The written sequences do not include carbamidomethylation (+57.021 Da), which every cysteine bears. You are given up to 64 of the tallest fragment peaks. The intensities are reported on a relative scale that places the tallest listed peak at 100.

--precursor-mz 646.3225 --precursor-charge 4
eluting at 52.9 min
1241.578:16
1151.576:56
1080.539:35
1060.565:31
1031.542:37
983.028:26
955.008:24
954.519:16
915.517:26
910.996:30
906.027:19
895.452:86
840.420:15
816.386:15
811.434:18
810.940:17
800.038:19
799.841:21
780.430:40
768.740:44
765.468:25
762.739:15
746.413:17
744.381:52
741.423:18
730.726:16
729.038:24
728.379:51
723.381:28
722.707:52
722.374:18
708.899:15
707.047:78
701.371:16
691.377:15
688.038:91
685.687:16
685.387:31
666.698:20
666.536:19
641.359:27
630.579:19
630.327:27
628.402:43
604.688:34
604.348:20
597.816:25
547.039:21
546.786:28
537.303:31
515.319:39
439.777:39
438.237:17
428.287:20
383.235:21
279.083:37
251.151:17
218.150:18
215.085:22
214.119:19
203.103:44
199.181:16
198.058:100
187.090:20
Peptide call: MM[+15.9949]GGAGPGSSLEARSPSDLHISPLAK - moderate, 70%; M[+15.9949]MGGAGPGSSLEARSPSDLHISPLAK - very low, 30%
The doubt is over which residue is modified.
From protein: Protein Wiz (WIZ, O95785)
Species: Homo sapiens
Neutral mass: 2581.261 Da
Marked peaks for the leading candidate:
218.150 y2
428.287 y4
515.319 y5
628.402 y6
765.468 y7
383.235 y7++
439.777 y8++
746.413 y14++
810.940 y15++
910.996 y17++
954.519 y18++
983.028 y19++
1031.542 y20++
688.038 y20+++
707.047 y21+++
730.726 y22+++
768.740 y24+++
279.083 b2
215.085 b2-CH4SO
630.327 prec-CH4SO++++
630.579 prec-CH4SO++++ M+1
811.434 y15++ M+1

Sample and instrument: The biological source of the sample is Homo sapiens. Recorded for this sample: strain: U2OS; treatment: untreated; time: 0 h; extract: His10-SUMO-2 conjugate purification (denaturing). The peptides come from proteins digested with trypsin. Precursors were fragmented using HCD.